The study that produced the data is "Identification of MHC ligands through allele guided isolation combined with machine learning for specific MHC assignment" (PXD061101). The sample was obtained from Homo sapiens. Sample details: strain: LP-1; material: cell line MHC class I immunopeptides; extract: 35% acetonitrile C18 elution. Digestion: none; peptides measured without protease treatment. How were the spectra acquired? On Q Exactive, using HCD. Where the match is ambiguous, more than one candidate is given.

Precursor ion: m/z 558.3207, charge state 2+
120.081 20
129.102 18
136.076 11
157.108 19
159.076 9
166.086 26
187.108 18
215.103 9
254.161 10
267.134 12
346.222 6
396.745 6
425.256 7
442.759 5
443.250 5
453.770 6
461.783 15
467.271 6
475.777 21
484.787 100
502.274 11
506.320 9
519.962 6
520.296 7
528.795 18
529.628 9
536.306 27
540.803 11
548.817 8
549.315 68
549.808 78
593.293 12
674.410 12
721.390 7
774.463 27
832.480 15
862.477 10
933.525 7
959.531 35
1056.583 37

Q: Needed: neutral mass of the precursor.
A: Subtract 1.00728 from the m/z and multiply the result by 2: 1114.627 Da.

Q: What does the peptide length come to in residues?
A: It contains 10 residues.

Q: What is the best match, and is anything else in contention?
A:
1. RPRLPATGTF [secure]

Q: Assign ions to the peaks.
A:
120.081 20 imm(F)
129.102 18 ?
136.076 11 ?
157.108 19 ?
159.076 9 int(TG)
166.086 26 y1
187.108 18 ?
215.103 9 ?
254.161 10 b2
267.134 12 y2
346.222 6 b6²⁺
396.745 6 b7²⁺
425.256 7 b8²⁺
442.759 5 ?
443.250 5 ?
453.770 6 ?
461.783 15 ?
467.271 6 b9-NH3²⁺
475.777 21 b9²⁺
484.787 100 ?
502.274 11 ?
506.320 9 b4-NH3
519.962 6 ?
520.296 7 ?
528.795 18 ?
529.628 9 ?
536.306 27 ?
540.803 11 ?
548.817 8 ?
549.315 68 prec-H2O²⁺
549.808 78 prec-NH3²⁺
593.293 12 y6
674.410 12 b6-NH3
721.390 7 ?
774.463 27 ?
832.480 15 b8-NH3
862.477 10 y8
933.525 7 b9-NH3
959.531 35 y9
1056.583 37 ?

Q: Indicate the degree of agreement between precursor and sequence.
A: The expected m/z is 558.3196, making the error +1.9 ppm.

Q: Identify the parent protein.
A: Period circadian protein homolog 1 (PER1, O15534), residues 574 to 583.

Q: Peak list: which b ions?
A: b2, b6, b7, b8 and b9.